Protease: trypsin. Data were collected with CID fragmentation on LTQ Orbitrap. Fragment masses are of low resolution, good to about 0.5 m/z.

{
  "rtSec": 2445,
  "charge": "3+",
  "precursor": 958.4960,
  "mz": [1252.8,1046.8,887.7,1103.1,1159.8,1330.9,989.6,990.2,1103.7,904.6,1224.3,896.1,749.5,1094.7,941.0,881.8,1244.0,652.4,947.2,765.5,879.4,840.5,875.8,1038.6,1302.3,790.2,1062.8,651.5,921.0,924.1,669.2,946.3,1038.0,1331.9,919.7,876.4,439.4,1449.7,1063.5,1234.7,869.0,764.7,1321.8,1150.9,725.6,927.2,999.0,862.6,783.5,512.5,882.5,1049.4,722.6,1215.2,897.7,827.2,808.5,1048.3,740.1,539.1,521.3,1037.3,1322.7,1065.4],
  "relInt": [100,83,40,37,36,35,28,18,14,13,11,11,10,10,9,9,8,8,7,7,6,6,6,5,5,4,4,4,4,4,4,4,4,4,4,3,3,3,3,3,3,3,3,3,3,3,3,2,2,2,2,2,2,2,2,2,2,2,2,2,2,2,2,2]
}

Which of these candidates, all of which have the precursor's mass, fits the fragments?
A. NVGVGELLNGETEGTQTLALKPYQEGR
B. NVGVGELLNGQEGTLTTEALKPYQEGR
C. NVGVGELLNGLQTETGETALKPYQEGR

Option C: NVGVGELLNGLQTETGETALKPYQEGR. In terms of matched b and y ions, the counts are 16 for A, 16 for B and 21 for C.

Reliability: confident
Fragment matches: 669.2 b7 | 749.5 y6 | 840.5 y15^2 | 879.4 b9-NH3 | 887.7 y25^3 | 904.6 y16^2 | 989.6 y18^2 | 990.2 y8 or b20-H2O^2 | 999.0 b20^2 | 1046.8 y19^2 | 1103.1 y20^2 | 1159.8 y21^2 | 1224.3 y22^2 | 1252.8 y23^2 | 1302.3 y24^2 | 1330.9 y25^2 | 1449.7 y13